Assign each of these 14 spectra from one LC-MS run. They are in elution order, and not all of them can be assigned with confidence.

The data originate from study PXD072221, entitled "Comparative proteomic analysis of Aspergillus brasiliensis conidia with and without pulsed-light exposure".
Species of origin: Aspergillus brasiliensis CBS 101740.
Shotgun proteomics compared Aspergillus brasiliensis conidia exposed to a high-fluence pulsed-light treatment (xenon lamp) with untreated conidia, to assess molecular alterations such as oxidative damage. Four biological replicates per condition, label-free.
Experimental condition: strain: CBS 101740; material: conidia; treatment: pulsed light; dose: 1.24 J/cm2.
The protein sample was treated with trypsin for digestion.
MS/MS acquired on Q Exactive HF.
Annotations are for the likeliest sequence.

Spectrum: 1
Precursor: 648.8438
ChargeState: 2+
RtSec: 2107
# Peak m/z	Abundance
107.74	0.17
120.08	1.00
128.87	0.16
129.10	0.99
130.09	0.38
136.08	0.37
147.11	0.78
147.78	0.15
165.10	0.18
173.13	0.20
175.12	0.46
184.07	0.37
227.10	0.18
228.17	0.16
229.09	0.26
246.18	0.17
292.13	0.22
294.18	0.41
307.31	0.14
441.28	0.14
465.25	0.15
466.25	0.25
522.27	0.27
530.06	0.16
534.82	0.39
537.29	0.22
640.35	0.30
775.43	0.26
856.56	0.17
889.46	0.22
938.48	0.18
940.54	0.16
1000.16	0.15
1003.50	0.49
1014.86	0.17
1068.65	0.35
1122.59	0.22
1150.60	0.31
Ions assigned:
imm. F	120.08
y(1)-H2O	129.10
y(1)-NH3	130.09
y(1)	147.11
internal GGN	229.09
y(2)	294.18
y(4)	465.25
y(5)	522.27
b(6)	775.43
b(8)	889.46
b(9)	1003.50
a(10)	1122.59
b(10)	1150.60
First choice: PRQFFVGGNFK, medium
Precursor neutral mass: 1295.673 Da

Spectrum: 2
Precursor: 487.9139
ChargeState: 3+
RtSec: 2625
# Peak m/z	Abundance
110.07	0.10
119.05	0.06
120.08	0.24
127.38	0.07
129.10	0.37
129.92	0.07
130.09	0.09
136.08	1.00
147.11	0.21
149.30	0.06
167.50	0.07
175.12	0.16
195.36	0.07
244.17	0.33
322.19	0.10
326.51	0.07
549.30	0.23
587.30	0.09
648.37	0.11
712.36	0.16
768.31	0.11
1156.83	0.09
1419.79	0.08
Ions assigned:
y(1)-H2O	129.10
y(1)-NH3	130.09
imm. Y	136.08
y(1)	147.11
y(5)	549.30
b(5)	587.30
y(6)-CH4SO	648.37
y(6)	712.36
First choice: KSELEYYAM[+15.9949]LAK, fairly high
Molecular formula: C66H104N14O21S | Calculated monoisotopic mass: 1460.7221 Da | Bonds covered: 4 of 11 | Protein's organism: Aspergillus brasiliensis | Precursor neutral mass: 1460.720 Da

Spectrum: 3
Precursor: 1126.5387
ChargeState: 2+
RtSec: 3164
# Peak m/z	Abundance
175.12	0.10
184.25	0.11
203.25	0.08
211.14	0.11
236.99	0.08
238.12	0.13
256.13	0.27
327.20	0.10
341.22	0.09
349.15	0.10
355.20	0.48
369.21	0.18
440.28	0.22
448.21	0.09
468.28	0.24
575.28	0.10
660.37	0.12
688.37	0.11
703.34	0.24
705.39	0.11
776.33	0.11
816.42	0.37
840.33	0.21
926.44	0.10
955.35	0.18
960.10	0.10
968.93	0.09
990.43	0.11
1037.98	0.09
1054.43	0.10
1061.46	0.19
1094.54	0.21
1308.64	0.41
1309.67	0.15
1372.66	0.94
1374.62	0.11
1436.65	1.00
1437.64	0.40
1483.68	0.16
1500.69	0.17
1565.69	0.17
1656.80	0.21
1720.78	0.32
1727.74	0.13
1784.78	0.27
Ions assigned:
y(1)	175.12
b(2)	211.14
internal PSA-H2O	238.12
internal PSA	256.13
a(4)	341.22
internal GYQ	349.15
internal PSAV	355.20
b(4)	369.21
a(5)	440.28
internal VGYQ	448.21
b(5)	468.28
internal PSAVGY	575.28
a(7)	660.37
b(7)	688.37
y(7)-CH4SO	776.33
b(8)	816.42
y(7)	840.33
y(8)	955.35
y(18)-H2O++	968.93
y(9)-CH4SO	990.43
y(9)	1054.43
y(10)-CH4SO	1061.46
prec-CH4SO++	1094.54
y(13)-CH4SO	1372.66
y(13)	1436.65
b(17)-NH3	1656.80
y(16)-CH4SO	1720.78
y(16)	1784.78
First choice: IPSAVGYQPTLAVDM[+15.9949]GGM[+15.9949]QER, fairly high
Molecular formula: C95H154N26O33S2 | Calculated monoisotopic mass: 2251.0613 Da | Bonds covered: 9 of 20 | Protein's organism: Aspergillus brasiliensis | Precursor neutral mass: 2251.063 Da

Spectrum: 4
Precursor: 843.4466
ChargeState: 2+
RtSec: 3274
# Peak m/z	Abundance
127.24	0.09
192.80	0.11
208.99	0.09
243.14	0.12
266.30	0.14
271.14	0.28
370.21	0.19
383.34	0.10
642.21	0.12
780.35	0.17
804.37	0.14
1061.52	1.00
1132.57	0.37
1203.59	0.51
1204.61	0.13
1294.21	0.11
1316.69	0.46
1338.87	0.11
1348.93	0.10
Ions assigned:
a(4)	243.14
b(4)	271.14
b(5)	370.21
y(6)	780.35
y(9)	1061.52
y(10)	1132.57
y(11)	1203.59
y(12)	1316.69
First choice: AGAAVIAAPIAPYEESR, fairly high
Molecular formula: C75H120N20O24 | Calculated monoisotopic mass: 1684.8784 Da | Bonds covered: 6 of 16 | Protein's organism: Aspergillus brasiliensis | Precursor neutral mass: 1684.879 Da

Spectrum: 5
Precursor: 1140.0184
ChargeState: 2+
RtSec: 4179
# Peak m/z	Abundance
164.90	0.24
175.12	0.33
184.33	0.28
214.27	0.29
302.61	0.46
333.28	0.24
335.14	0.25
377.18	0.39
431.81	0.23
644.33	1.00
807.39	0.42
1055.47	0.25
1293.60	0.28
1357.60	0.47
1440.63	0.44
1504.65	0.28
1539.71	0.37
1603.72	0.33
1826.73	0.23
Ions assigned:
y(1)	175.12
internal YGN	335.14
y(3)	377.18
y(6)	644.33
y(7)	807.39
y(9)	1055.47
y(13)-CH4SO	1293.60
y(13)	1357.60
y(14)-CH4SO	1440.63
y(14)	1504.65
y(15)-CH4SO	1539.71
y(15)	1603.72
First choice: DLYGNIVM[+15.9949]SGGTTM[+15.9949]YPGISDR, fairly high
Molecular formula: C96H151N25O35S2 | Calculated monoisotopic mass: 2278.0246 Da | Bonds covered: 8 of 20 | Protein's organism: Aspergillus brasiliensis | Precursor neutral mass: 2278.022 Da

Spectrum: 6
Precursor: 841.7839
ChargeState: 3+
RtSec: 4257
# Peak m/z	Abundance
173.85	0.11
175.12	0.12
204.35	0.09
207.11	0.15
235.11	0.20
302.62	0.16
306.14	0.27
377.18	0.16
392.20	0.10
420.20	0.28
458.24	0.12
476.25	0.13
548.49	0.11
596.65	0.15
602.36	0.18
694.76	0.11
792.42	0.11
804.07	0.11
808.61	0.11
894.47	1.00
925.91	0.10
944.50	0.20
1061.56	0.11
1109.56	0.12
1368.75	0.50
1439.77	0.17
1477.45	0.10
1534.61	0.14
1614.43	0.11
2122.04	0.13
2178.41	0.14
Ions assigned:
y(1)	175.12
a(2)	207.11
b(2)	235.11
b(3)	306.14
b(4)	377.18
internal PGGHA	420.20
b(5)-H2O	458.24
b(5)	476.25
y(5)	602.36
y(18)++	894.47
y(9)	944.50
y(13)	1368.75
y(14)	1439.77
First choice: SFAAVFIPGGHAPLVDLGGDKELGR, fairly high
Molecular formula: C115H179N31O33 | Calculated monoisotopic mass: 2522.3282 Da | Bonds covered: 10 of 24 | Protein's organism: Aspergillus brasiliensis | Precursor neutral mass: 2522.330 Da

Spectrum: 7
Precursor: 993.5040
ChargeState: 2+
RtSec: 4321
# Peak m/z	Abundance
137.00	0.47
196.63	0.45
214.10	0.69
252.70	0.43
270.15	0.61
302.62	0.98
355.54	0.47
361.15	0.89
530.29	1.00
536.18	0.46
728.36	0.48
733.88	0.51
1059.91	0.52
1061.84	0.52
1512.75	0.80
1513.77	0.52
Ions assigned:
b(3)	361.15
y(5)	530.29
y(14)	1512.75
First choice: SLC[+57.0215]IPFDQPEGIVPGQTK, low
Precursor neutral mass: 1984.993 Da

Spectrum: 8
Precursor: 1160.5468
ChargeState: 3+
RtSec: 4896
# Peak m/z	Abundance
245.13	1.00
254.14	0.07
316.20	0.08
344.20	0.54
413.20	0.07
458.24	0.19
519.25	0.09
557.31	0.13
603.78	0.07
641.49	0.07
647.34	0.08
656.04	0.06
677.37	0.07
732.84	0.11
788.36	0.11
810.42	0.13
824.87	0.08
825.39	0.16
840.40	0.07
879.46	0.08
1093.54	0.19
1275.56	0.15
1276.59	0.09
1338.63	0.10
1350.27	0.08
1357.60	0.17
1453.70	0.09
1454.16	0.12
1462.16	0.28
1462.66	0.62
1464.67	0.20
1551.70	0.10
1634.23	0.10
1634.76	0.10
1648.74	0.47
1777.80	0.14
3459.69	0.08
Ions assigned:
internal VPF	344.20
b(4)	458.24
y(4)	519.25
b(5)	557.31
y(5)	647.34
y(11)++	732.84
y(6)	810.42
y(13)++	824.87
y(8)	1093.54
y(25)++	1462.16
y(25)++ isotope	1462.66
y(11)	1464.67
y(12)	1551.70
y(13)	1648.74
y(14)	1777.80
First choice: NVPFVPISGFNGDNMLEPSPNC[+57.0215]PWYKGWEK, fairly high
Molecular formula: C160H227N39O45S2 | Calculated monoisotopic mass: 3478.6115 Da | Bonds covered: 10 of 29 | Protein's organism: Aspergillus brasiliensis | Precursor neutral mass: 3478.619 Da

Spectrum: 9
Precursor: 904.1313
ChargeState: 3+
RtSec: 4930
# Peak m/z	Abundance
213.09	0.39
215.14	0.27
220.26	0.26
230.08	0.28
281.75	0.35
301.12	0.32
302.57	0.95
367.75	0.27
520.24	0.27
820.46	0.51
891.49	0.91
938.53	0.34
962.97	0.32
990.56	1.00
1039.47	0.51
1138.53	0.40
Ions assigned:
internal PD	213.09
b(2)	230.08
b(3)	301.12
b(10)++	520.24
y(8)	820.46
y(9)	891.49
y(10)	990.56
b(10)	1039.47
b(11)	1138.53
First choice: NDANPATHAFVASPDLVVAMTVAGTLK, fairly high
Molecular formula: C119H192N32O38S | Calculated monoisotopic mass: 2709.3796 Da | Bonds covered: 7 of 26 | Protein's organism: Aspergillus brasiliensis | Precursor neutral mass: 2709.372 Da

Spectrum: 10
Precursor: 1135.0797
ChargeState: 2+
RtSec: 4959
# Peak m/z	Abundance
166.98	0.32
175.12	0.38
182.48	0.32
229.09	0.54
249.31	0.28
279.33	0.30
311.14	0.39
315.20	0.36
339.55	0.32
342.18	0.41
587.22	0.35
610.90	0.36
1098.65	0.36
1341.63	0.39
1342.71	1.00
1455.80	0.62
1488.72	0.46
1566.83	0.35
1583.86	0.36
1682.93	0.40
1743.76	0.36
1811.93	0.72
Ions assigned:
b(4)-H2O	311.14
y(3)	315.20
b(6)	587.22
y(10)	1098.65
y(12)	1342.71
y(13)	1455.80
y(14)-NH3	1566.83
y(14)	1583.86
y(15)	1682.93
First choice: EAGAEEVQIDEPVLVFDLPAK, fairly high
Molecular formula: C102H161N23O35 | Calculated monoisotopic mass: 2268.1525 Da | Bonds covered: 6 of 20 | Protein's organism: Aspergillus brasiliensis | Precursor neutral mass: 2268.145 Da

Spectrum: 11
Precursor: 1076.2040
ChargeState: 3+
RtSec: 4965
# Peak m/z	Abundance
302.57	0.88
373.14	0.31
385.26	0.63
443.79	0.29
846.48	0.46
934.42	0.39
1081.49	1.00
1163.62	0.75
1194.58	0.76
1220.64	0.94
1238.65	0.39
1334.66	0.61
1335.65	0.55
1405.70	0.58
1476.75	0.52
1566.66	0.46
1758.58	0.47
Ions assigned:
y(3)	385.26
y(7)	846.48
b(8)	934.42
b(9)	1081.49
y(10)	1163.62
b(10)	1194.58
y(11)	1220.64
y(12)	1334.66
y(13)	1405.70
y(14)	1476.75
First choice: RGTEDLDFFIGDEALAAANGPGYAINYPIR, fairly high
Molecular formula: C145H216N38O46 | Calculated monoisotopic mass: 3225.5731 Da | Bonds covered: 10 of 29 | Protein's organism: Aspergillus brasiliensis | Precursor neutral mass: 3225.590 Da

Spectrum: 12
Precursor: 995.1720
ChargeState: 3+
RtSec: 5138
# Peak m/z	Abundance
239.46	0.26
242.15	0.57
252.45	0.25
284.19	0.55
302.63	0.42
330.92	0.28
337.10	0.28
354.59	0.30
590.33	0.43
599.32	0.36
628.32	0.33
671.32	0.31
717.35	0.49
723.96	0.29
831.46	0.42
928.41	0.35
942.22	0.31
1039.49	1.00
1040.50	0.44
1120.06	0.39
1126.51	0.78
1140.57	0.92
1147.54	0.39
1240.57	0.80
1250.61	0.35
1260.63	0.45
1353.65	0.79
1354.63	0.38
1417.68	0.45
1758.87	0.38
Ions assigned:
internal GLA	242.15
b(3)	284.19
y(5)	628.32
y(9)	1039.49
y(10)	1126.51
y(11)	1240.57
y(12)	1353.65
First choice: LGLALNFSVFYYEILNSPDQAC[+57.0215]HLAK, fairly high
Molecular formula: C138H207N33O39S | Calculated monoisotopic mass: 2982.4950 Da | Bonds covered: 6 of 25 | Protein's organism: Aspergillus brasiliensis | Precursor neutral mass: 2982.494 Da

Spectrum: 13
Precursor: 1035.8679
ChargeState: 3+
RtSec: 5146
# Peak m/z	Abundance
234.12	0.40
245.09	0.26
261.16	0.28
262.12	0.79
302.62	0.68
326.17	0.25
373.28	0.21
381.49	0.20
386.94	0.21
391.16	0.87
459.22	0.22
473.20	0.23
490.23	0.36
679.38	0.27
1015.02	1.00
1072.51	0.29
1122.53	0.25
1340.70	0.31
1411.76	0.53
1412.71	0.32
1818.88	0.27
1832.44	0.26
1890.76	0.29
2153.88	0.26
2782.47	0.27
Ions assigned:
a(2)	234.12
b(2)-NH3	245.09
internal LF	261.16
b(2)	262.12
b(3)	391.16
b(4)-NH3	473.20
b(4)	490.23
y(17)++	1015.02
y(18)++	1072.51
y(11)	1340.70
y(12)	1411.76
y(15)	1818.88
First choice: NFEVLFLVDPIDEYAFTQLKEFDGKK, fairly high
Molecular formula: C147H217N31O43 | Calculated monoisotopic mass: 3104.5747 Da | Bonds covered: 8 of 25 | Protein's organism: Aspergillus brasiliensis | Precursor neutral mass: 3104.582 Da

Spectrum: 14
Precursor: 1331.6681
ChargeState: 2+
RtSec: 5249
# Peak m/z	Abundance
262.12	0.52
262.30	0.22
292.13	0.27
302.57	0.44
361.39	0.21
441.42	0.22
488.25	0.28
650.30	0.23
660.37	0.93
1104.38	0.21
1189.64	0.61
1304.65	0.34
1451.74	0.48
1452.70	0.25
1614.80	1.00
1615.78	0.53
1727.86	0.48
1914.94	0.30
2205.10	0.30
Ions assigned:
b(2)	262.12
internal YQ	292.13
internal PVYQ	488.25
y(6)	660.37
y(11)	1189.64
y(13)	1451.74
y(14)	1614.80
y(18)	2205.10
First choice: FNPVYQWLYFDSLESLPTSVTR, fairly high
Molecular formula: C126H180N28O36 | Calculated monoisotopic mass: 2661.3115 Da | Bonds covered: 6 of 21 | Protein's organism: Aspergillus brasiliensis | Precursor neutral mass: 2661.322 Da